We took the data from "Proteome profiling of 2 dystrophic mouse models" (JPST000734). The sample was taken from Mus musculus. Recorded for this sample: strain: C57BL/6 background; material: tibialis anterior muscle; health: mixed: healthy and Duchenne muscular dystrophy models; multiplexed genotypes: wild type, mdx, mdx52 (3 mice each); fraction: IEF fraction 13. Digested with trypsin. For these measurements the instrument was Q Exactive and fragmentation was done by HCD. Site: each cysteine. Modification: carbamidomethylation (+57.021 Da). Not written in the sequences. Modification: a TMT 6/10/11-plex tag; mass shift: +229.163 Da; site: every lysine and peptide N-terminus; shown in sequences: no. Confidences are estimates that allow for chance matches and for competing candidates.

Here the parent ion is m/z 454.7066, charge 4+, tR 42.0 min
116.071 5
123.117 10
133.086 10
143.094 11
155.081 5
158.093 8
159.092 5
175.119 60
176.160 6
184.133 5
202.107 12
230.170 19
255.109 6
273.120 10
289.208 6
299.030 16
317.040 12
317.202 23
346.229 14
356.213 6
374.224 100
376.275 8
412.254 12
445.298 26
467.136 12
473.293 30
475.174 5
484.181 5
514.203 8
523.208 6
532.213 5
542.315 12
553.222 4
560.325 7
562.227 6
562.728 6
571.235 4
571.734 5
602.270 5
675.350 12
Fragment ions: 175.119 y1 +R | 571.235 y10(2+) | 317.202 b1 +S | 374.224 b2 +G | 473.293 b3 +V | 560.325 b4 +S | 675.350 b5 +D | 158.093 y1-NH3 | 273.120 y2-NH3 | 602.270 y5-H2O | 562.227 y10-H2O(2+) | 356.213 b2-H2O | 542.315 b4-H2O | 289.208 a1 | 346.229 a2 | 445.298 a3 | 155.081 int PG | 159.092 W immonium | 230.170 intact tag | 562.728 y10-H2O(2+) iso1 | 571.734 y10(2+) iso1
Leading candidate: SGVSDPGSLESGWDR with a calcium ion in place of two protons (+37.947 Da); the site is not settled
Posterior probability: 40%
Alternatives: none found